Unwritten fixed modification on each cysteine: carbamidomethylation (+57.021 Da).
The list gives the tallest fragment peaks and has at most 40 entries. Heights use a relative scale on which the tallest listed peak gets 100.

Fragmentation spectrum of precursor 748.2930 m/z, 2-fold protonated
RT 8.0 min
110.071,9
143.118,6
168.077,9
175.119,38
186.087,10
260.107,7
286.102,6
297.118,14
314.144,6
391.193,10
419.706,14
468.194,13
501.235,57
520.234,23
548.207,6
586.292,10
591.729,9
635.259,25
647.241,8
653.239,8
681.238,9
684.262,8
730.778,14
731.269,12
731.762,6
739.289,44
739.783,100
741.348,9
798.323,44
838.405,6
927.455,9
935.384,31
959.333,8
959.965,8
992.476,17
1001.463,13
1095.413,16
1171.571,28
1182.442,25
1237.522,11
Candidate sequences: {"QGQSCHYDETDR": "99%"}
Mods: only the fixed ones
Elemental formula: C58H86N20O25S
Calculated mass: 1494.5794 Da
Cleavages seen: 10 of 11
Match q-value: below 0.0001
Protein match: Repetin (RPTN, A0A3Q1M4I0)
Order taken from the database: T10-D11
Labelled peaks:
- 110.071: imm H
- 168.077: b2-H2O
- 175.119: y1
- 186.087: b2
- 297.118: b3-NH3
- 314.144: b3
- 391.193: y3
- 468.194: y7++
- 520.234: y4
- 548.207: y8++
- 591.729: y9++
- 635.259: y5
- 647.241: y10-NH3++
- 681.238: b6-NH3
- 684.262: y11++
- 739.289: prec-H2O++
- 739.783: prec-NH3++
- 798.323: y6
- 935.384: y7
- 959.333: b8-NH3
- 1095.413: y8
- 1182.442: y9

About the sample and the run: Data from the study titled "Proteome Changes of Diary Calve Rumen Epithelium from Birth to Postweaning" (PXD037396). Biological source: Bos taurus. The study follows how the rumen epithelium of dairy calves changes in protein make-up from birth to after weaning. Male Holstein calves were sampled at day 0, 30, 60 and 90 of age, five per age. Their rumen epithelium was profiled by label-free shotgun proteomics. The digestion used trypsin. Fragment spectra were generated by HCD and measured on Q Exactive HF.